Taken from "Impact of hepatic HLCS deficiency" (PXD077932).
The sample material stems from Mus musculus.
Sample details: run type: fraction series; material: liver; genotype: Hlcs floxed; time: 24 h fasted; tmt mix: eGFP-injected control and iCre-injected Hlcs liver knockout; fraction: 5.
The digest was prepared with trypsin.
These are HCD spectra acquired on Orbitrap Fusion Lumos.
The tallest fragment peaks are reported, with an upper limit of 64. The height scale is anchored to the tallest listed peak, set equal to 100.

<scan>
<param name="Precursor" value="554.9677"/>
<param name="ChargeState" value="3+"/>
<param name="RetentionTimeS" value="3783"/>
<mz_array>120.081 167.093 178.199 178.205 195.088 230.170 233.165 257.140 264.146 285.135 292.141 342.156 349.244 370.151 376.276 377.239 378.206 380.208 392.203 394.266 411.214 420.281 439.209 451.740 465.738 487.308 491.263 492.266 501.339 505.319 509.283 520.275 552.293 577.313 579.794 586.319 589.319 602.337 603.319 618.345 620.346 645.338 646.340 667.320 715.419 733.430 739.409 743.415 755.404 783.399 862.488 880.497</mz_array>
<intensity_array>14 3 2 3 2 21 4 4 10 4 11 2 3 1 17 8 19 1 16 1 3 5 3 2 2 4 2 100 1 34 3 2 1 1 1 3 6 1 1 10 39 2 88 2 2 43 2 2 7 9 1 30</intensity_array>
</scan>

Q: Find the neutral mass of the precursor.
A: Mass (neutral) 1661.881 Da, computed as (m/z − 1.00728) × 3.

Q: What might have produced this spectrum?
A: {"[TMT6plex]-FDPGHFLDEK[TMT6plex]": "99%"}

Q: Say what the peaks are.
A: 492.266 [b2], 646.340 [b4], 733.430 [y4], 620.346 [y3], 505.319 [y2], 880.497 [y5], 230.170 [cleaved tag], 376.276 [y1], 392.203 [b5²⁺], 120.081 [imm F], 292.141 [int PGH], 618.345 [a4], 783.399 [b5], 377.239 [b1], 755.404 [a5], 589.319 [b3], 487.308 [y2-H2O], 257.140 [int HF-CO], 285.135 [int HF], 349.244 [a1], 509.283 [y6²⁺], 167.093 [int GH-CO], 439.209 [int PGHF], 586.319 [y8²⁺], 465.738 [b6²⁺], 195.088 [int GH], 667.320 [int PGHFLD], 715.419 [y4-H2O], 342.156 [int GHF], 577.313 [y8-H2O²⁺], 552.293 [int PGHFL], 602.337 [y3-H2O], 862.488 [y5-H2O], 603.319 [y3-NH3], 579.794 [b8²⁺]

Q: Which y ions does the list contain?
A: y1, y2, y3, y4, y5, y6 and y8.

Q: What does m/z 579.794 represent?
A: That's b8²⁺ at m/z 579.794, in other words the first 8 residues (FDPGHFLD), charge 2+.